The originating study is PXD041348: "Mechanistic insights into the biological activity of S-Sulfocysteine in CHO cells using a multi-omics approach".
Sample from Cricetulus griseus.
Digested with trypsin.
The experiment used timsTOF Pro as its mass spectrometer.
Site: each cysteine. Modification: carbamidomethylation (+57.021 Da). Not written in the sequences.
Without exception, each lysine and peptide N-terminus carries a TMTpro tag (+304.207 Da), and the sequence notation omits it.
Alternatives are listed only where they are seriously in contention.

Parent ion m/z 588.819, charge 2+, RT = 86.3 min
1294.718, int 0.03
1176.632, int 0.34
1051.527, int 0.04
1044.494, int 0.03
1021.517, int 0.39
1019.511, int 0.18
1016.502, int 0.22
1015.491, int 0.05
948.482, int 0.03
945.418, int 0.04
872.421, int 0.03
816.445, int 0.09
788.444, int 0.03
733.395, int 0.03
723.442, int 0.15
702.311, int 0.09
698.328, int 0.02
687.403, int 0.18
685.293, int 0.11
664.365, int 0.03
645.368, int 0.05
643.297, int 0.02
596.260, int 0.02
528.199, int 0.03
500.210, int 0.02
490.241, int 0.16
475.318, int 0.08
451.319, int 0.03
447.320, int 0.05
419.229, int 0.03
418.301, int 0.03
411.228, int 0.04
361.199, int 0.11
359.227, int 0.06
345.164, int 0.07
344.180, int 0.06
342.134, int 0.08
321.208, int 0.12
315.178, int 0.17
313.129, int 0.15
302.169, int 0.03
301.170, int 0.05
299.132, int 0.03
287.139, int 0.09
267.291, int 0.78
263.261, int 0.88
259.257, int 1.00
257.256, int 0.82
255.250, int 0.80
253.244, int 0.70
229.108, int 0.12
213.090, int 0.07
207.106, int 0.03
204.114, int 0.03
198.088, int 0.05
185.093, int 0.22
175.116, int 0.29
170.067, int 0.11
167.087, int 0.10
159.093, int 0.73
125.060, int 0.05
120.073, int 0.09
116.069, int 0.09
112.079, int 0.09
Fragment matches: 175.116: y1, 361.199: y2, 490.241: y3, 702.311: y5, 475.318: b2, 687.403: b4, 816.445: b5, 685.293: y5-NH3, 447.320: a2, 788.444: a5, 1176.632: p, 159.093: immonium W
Best match: GIPDEWR [fairly confident, 90%]
Mods: only the fixed ones
Molecular formula: C47[13C]7H82N12[15N]2O15
Monoisotopic mass: 1175.6260 Da
Backbone bonds with an ion: 4 of 6
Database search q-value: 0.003
Measured neutral mass: 1175.623 Da